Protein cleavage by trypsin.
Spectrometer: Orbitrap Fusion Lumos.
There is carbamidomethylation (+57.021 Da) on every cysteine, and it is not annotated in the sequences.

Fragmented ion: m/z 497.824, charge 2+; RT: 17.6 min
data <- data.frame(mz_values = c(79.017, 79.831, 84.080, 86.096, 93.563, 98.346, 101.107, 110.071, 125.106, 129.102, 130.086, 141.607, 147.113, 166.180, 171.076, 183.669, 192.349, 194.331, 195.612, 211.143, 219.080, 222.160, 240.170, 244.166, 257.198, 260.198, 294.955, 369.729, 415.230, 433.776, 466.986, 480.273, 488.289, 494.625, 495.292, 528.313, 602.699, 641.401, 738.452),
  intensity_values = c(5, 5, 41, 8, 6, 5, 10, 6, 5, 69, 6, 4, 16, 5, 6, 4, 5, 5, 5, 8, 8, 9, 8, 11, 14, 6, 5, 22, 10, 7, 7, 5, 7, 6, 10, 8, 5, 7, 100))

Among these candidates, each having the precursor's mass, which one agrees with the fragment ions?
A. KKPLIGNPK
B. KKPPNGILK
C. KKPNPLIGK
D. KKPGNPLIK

The answer is A. Matched b and y fragment ions: 9 for A, 7 for B, 6 for C and 7 for D.

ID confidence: confident, 99%
Annotated peaks: 147.113 [y1] | 244.166 [y2] | 415.230 [y4] | 528.313 [y5] | 641.401 [y6] | 738.452 [y7] | 369.729 [y7++] | 433.776 [y8++] | 257.198 [b2] | 129.102 [y1-H2O] | 130.086 [y1-NH3] | 240.170 [b2-NH3] | 101.107 [a1] | 211.143 [PL internal] | 495.292 [PLIGN internal] | 84.080 [Imm-K-NH3] | 86.096 [Imm-L/I]